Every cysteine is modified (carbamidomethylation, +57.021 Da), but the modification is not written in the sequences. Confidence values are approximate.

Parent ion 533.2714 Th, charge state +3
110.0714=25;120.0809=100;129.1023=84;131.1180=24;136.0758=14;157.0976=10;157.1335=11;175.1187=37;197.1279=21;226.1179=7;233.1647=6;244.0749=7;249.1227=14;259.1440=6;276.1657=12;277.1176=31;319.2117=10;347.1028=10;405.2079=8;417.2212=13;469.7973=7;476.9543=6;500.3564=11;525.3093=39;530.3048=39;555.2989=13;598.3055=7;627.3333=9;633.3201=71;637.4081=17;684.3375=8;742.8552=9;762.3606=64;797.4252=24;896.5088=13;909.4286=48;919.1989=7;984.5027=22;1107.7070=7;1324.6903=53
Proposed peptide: ICADLEVLEHKDR
Confidence in the match: 99%
Calculated mass: 1596.7930 Da
Error: -0.4 ppm
Explained intensity: 22%
Cleavages seen: 8 of 12
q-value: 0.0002
From protein: Propionyl-CoA carboxylase beta chain, mitochondrial (NEMVEDRAFT_v1g188859, A7SED5)
Position in protein: 523-535
Organism: Nematostella vectensis
Observed mass: 1596.792 Da
Stretches of unproven order: D4-E6, H10-D12
Assignments:
110.0714 immonium H
175.1187 y1
347.1028 int(CAD)
555.2989 y4
627.3333 y10^2
684.3375 y5
742.8552 y12^2
797.4252 y6
896.5088 y7
1324.6903 y11

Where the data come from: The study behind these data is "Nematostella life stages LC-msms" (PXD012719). Sample from Nematostella vectensis. Digestion enzyme: trypsin. The spectra were recorded on Q Exactive. Processing: isotope clusters collapsed and converted to charge 1; other peaks left as measured.